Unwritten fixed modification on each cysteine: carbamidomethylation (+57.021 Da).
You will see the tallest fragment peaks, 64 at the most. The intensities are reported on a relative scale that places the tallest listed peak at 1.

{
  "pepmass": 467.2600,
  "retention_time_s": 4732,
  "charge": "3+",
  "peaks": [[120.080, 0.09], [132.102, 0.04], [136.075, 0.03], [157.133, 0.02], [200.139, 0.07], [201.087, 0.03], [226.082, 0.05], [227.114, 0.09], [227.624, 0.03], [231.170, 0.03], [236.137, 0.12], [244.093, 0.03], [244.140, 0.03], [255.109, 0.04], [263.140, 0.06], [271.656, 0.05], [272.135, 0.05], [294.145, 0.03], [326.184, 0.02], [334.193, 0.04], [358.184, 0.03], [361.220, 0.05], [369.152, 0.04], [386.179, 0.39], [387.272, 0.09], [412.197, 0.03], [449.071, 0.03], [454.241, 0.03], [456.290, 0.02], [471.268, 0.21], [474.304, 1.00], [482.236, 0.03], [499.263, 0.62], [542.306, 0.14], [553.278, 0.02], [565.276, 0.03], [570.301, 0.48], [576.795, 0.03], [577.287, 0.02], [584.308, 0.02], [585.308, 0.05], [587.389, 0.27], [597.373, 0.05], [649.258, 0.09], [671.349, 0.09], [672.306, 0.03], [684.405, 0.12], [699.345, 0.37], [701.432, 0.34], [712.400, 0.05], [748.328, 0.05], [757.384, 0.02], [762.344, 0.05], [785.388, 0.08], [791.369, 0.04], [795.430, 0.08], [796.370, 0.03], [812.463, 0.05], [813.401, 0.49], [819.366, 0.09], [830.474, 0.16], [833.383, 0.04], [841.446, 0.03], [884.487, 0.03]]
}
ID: DRNLAENISRVL, probability 99%
Elemental formula: C58H102N20O20 | Calculated monoisotopic mass: 1398.7579 Da | Mass error: +0.2 ppm | Share of listed intensity explained: 70% | Bond coverage: 10 of 11 | Measured neutral mass: 1398.758 Da
Peak labels: 132.102 = y(1), 201.087 = AE internal, 226.082 = EN-H2O internal, 231.170 = y(2), 244.093 = EN internal, 244.140 = a(2), 255.109 = b(2)-NH3, 272.135 = b(2), 358.184 = a(3), 369.152 = b(3)-NH3, 386.179 = b(3), 387.272 = y(3), 456.290 = y(4)-H2O, 471.268 = a(4), 474.304 = y(4), 482.236 = b(4)-NH3, 499.263 = b(4), 542.306 = a(5), 553.278 = b(5)-NH3, 570.301 = b(5), 576.795 = b(10)-NH3^2+, 585.308 = b(10)^2+, 587.389 = y(5), 671.349 = a(6), 684.405 = y(6)-NH3, 699.345 = b(6), 701.432 = y(6), 812.463 = y(7)-H2O, 830.474 = y(7), 884.487 = y(8)-NH3

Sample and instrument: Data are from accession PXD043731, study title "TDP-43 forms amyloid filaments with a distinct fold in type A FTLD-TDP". Species: Homo sapiens. Digest: chymotrypsin. Spectra were recorded on Orbitrap Eclipse using HCD fragmentation.